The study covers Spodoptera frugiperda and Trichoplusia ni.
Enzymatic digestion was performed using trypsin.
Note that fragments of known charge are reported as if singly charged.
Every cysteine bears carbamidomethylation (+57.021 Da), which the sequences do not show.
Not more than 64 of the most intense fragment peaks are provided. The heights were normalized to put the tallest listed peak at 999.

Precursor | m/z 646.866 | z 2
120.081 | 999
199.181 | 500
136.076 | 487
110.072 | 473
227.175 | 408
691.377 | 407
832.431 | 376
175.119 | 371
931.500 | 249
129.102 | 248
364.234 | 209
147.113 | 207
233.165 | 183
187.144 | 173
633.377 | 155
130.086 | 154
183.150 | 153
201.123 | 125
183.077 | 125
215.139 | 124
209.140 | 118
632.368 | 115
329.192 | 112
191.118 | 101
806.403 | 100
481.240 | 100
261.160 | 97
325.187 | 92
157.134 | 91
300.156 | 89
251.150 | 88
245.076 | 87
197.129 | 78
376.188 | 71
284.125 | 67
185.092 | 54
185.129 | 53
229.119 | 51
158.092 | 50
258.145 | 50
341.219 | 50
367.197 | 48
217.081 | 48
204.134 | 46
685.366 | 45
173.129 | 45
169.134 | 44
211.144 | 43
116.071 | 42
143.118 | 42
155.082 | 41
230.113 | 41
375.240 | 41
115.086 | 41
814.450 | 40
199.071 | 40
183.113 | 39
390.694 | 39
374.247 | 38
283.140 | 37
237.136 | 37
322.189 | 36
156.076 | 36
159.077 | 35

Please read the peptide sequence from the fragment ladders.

The precursor is at m/z 646.866, its charge is 2+, and its neutral mass is 1291.717 Da.

With water plus a proton (19.018) as the starting point, the y ladder from the C-terminus reads:
y1 147.113: +128.095 = K
y2 204.134: +57.021 = G
y3 367.197: +163.063 = Y
y4 481.240: +114.043 = N
y6 691.377: +210.137 = tentatively L/I + P, order unknown
y7 806.403: +115.026 = D
From the last y ion to the intact peptide (MH+): 486.32 = a stretch of undetermined residues

b series (read from the N-terminus; start 1.007, a proton):
b2 227.175: +226.168 = a gap consistent with L/I + L/I
b3 374.247: +147.072 = F

From b 374.247, y 806.403 and the neutral mass: 113.08 = L/I

That gives <gap 226.168>FLD<gap 210.137>NYGK; these steps do not settle the rest. I and L are not distinguished.

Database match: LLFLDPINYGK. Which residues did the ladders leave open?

The gap of 226.168 is LL, calculated 226.168.
The gap of 210.137 is PI, calculated 210.137.
The peptide's calculated mass is 1291.718 Da.

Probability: 0.99
Matched peaks: 120.081 [F immonium] | 129.102 [y1-18] | 130.086 [y1-17] | 136.076 [Y immonium] | 147.113 [y1] | 199.181 [a2] | 204.134 [y2] | 227.175 [b2] | 325.187 [int(PIN)] | 367.197 [y3] | 374.247 [b3] | 376.188 [int(FLD)] | 481.240 [y4] | 691.377 [y6] | 806.403 [y7]